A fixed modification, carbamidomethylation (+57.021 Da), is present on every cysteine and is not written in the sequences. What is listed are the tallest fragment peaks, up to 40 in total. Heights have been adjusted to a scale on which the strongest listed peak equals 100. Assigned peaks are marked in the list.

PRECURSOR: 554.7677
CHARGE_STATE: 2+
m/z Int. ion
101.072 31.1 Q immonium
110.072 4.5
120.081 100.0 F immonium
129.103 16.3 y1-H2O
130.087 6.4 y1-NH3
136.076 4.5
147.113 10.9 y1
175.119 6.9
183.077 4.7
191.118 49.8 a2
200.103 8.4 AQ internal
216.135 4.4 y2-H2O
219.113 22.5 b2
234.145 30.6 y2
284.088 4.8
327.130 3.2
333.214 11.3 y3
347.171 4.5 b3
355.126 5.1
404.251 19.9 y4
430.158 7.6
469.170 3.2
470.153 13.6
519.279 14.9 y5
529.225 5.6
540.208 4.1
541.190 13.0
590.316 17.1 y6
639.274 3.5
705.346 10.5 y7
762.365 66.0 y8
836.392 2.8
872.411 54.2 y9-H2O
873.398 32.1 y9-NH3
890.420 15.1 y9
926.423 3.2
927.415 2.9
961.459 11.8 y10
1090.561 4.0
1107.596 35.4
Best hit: FAQGDADAVSK - very strong, 99%
Formula: C47H73N13O18
Theoretical neutral mass: 1107.5197 Da
Mass error: +1.1 ppm
Matched intensity: 80%
Bonds covered: 10 of 10
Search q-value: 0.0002
Protein: Adenosine transporter 2, putative (36E18.110, Q586N1)
Neutral mass: 1107.521 Da
Order not shown by the fragments: none

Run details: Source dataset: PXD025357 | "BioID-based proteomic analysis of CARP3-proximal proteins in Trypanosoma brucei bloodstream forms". Sample organism: Trypanosoma brucei. Recorded for this sample: material: cells; time: bloodstream form. Digest: trypsin. The experiment used Q Exactive as its mass spectrometer. Fragment peaks have been charge-reduced to 1+ wherever their charge could be determined.